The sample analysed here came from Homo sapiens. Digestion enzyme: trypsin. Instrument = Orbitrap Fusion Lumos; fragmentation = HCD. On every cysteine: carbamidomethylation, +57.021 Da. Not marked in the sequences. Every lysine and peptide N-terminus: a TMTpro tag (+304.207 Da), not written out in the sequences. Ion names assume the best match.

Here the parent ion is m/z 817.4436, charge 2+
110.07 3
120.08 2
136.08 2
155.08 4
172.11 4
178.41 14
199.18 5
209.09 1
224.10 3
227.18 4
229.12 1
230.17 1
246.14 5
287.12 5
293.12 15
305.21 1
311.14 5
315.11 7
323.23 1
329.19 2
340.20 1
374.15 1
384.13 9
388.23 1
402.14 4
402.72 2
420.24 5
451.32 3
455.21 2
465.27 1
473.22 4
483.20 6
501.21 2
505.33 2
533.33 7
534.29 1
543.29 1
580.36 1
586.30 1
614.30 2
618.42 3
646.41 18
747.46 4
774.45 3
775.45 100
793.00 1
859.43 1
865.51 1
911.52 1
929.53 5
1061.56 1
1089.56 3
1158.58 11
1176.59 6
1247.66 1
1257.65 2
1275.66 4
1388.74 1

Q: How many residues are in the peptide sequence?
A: Residue count: 12.

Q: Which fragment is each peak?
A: [(246.14, "y2"), (859.43, "y8"), (420.24, "b1"), (533.33, "b2"), (646.41, "b3"), (775.45, "b4"), (929.53, "b6"), (1089.56, "b7"), (1176.59, "b8"), (1275.66, "b9"), (1388.74, "b10"), (229.12, "y2-NH3"), (911.52, "b6-H2O"), (1158.58, "b8-H2O"), (1257.65, "b9-H2O"), (505.33, "a2"), (618.42, "a3"), (747.46, "a4"), (1061.56, "a7"), (1247.66, "a9"), (155.08, "int(PG)"), (199.18, "int(LL-CO)"), (227.18, "int(LL)"), (315.11, "int(PGC)"), (402.14, "int(PGCS)"), (501.21, "int(PGCSV)"), (614.30, "int(PGCSVL)"), (305.21, "cleaved tag")]

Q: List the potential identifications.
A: DLLEPGCSVLLN (firm)

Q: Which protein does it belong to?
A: 26S proteasome regulatory subunit 4 (PSMC1, P62191), residues 142 to 153.

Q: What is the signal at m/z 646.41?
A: m/z 646.41 is assigned as b3, that is, the first 3 residues (DLL), charge 1+.

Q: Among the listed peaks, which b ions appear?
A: b1, b2, b3, b4, b6, b7, b8, b9 and b10.